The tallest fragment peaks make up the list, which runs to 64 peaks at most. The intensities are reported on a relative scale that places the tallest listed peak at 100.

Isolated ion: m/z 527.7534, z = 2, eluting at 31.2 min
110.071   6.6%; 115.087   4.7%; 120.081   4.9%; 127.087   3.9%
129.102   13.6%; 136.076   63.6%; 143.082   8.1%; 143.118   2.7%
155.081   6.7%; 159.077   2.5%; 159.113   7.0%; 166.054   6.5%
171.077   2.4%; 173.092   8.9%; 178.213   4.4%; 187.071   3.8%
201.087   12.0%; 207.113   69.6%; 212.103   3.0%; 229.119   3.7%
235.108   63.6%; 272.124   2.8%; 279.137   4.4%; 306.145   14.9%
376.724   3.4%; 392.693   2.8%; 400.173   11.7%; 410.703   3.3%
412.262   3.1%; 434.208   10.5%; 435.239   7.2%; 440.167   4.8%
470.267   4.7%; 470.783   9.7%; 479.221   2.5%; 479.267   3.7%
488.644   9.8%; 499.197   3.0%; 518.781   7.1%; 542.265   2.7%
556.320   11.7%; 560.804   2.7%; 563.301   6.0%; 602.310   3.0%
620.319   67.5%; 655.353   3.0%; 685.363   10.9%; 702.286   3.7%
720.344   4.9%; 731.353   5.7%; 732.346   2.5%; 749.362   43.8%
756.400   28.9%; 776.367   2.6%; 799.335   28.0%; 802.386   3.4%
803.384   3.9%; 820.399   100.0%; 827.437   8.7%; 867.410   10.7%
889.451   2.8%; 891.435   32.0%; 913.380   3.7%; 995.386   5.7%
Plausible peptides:
- YAAEGQRLM(ox): very strong
Formula: C44H71N13O15S
Bond coverage: 8 of 8
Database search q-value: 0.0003
From protein: Cullin-4A (CUL4A, Q13619)
Assigned peaks: 115.087 [AA-CO internal]; 136.076 [imm. Y]; 143.082 [AA internal]; 159.077 [EG-CO internal]; 166.054 [y1+]; 173.092 [AE-CO internal]; 187.071 [EG internal]; 201.087 [AE internal]; 207.113 [a2+]; 235.108 [b2+]; 272.124 [AAE internal]; 279.137 [y2+]; 306.145 [b3+]; 410.703 [y7++]; 435.239 [y3+]; 556.320 [y5-CH4SO+]; 563.301 [y4+]; 620.319 [y5+]; 685.363 [y6-CH4SO+]; 731.353 [y6-H2O+]; 749.362 [y6+]; 756.400 [y7-CH4SO+]; 776.367 [b7+]; 802.386 [y7-H2O+]; 820.399 [y7+]; 827.437 [y8-CH4SO+]; 889.451 [b8+]; 891.435 [y8+]

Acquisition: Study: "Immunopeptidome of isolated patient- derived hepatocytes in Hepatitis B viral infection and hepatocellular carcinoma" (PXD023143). The origin of the sample is Homo sapiens. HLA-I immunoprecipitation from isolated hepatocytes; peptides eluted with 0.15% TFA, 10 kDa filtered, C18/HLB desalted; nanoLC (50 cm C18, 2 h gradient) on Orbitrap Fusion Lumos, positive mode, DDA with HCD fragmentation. Sample conditions: extract: HLA-I bound peptides (immunoprecipitation). No enzymatic digestion preceded the measurement of these peptides. Instrument = Orbitrap Fusion Lumos; fragmentation = HCD.